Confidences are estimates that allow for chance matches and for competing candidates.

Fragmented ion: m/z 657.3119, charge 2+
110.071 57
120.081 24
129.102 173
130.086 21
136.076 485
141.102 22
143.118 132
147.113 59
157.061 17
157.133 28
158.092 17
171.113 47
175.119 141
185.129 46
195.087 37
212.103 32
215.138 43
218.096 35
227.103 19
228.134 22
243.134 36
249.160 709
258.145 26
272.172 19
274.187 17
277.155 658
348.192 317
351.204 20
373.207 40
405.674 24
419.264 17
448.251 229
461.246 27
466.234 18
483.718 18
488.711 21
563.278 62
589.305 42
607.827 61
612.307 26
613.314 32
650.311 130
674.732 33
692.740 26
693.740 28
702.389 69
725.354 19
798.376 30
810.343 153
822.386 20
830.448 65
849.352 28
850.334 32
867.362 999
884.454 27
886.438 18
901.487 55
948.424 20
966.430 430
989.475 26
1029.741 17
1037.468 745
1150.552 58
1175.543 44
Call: YLAVGC(+57.02)SDSSVR (high, 99%)
PTMs: carbamidomethylation on C6
Precursor error: +0.8 ppm
Intensity explained: 80%
Organism: Homo sapiens
Observed mass: 1312.609 Da
Residues whose order the peaks leave open: none
Fragment ions: 867.36: y8+, 1037.47: y10+, 249.16: a2+, 277.16: b2+, 136.08: imm(Y), 966.43: y9+, 348.19: b3+, 448.25: y4+, 810.34: y7+, 175.12: y1+, 143.12: internal-AV-CO, 650.31: y6+, 563.28: y5+, 1150.55: y11+, 171.11: internal-AV, 185.13: internal-LA, 850.33: y8-NH3+, 157.13: internal-LA-CO, 849.35: y8-H2O+, 405.67: y7++, 228.13: internal-AVG, 948.42: y9-H2O+, 483.72: y9++, 274.19: y2+, 158.09: y1-NH3+

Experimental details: The sample under study is from Homo sapiens. Experimental condition: clinical group: histologically normal; time: adult; material: ovary; extract: SDS-PAGE gel protein fractionation; method: gel fractionation, LTQ Orbitrap Elite; fraction: 08. MS/MS fragmentation: HCD.